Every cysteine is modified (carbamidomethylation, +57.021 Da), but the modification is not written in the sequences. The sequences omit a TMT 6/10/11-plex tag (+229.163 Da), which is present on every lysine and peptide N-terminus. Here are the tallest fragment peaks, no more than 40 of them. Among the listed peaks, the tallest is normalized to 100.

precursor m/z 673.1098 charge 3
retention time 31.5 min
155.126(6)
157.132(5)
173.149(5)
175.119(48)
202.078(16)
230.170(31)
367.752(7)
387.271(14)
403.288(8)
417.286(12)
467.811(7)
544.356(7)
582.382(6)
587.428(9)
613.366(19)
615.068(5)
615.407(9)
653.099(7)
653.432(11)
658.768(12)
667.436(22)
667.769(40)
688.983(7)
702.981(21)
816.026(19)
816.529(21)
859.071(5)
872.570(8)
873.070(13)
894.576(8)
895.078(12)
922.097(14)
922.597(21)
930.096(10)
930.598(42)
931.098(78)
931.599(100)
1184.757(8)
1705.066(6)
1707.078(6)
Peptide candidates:
- KFVTLKPEIVR (confidence 99%)
Formula: C87[13C]12H168N19[15N]3O21
Calculated mass: 2016.3068 Da
Precursor error: +0.4 ppm
Cleavages seen: 8 of 10
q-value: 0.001
Measured neutral mass: 2016.308 Da
Residues whose order the peaks leave open: L5-K6, P7-E8
Peak labels: 175.119 y(1), 230.170 intact tag, 367.752 b(2) 2+, 387.271 y(3), 417.286 b(3) 2+, 467.811 b(4) 2+, 587.428 b(1), 613.366 y(5), 667.436 p-NH3 3+, 667.769 p-NH3 3+ M+1, 702.981 b(6) 2+, 816.026 b(8) 2+, 816.529 b(8) 2+ M+1, 872.570 b(9) 2+, 873.070 b(9) 2+ M+1, 922.097 b(10) 2+, 922.597 b(10) 2+ M+1, 1184.757 y(8)

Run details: organism=Chryseobacterium sp. P567. Recorded for this sample: strain: WX1; material: cells; time: 24 h; medium: doxycycline degradation medium. Protease: trypsin. The instrument was Orbitrap Exploris 480, and the fragmentation method was HCD.